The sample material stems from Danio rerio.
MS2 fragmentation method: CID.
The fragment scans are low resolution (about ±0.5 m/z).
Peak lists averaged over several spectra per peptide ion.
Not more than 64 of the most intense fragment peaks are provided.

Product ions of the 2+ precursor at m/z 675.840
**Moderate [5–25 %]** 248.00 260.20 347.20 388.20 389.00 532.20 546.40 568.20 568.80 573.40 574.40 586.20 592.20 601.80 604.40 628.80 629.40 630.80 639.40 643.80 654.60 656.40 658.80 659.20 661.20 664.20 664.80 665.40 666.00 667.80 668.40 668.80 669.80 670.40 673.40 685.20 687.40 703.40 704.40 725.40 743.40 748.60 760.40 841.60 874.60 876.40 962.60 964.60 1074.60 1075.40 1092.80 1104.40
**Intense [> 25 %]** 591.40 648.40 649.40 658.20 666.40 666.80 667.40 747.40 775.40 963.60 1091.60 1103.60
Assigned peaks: 347.20 (y3 +VTK) | 591.40 (y5 +PF) | 648.40 (y6 +G) | 747.40 (y7 +V) | 876.40 (y8 +E) | 963.60 (y9 +S) | 1091.60 (y10 +Q) | 546.40 (y10++) | 260.20 (b2 +MQ) | 388.20 (b3 +Q) | 604.40 (b5 +SE) | 703.40 (b6 +V) | 760.40 (b7 +G) | 1103.60 (b10 +PFV) | 573.40 (y5-H2O) | 1074.60 (y10-NH3) | 586.20 (b5-H2O) | 666.40 (p-H2O++) | 649.40 (y6 iso1) | 748.60 (y7 iso1) | 964.60 (y9 iso1) | 1075.40 (y10-NH3 iso1) | 1104.40 (b10 iso1)
Top hit: MQQSEVGPFVTK
Probability: 99%
Lower-ranked matches: -
Modified residues: none | Calculated mass: 1349.6649 Da | Explained intensity: 48% | Bonds covered: 8 of 11 | Stretches of unproven order: M1-Q2, P8-F9, T11-K12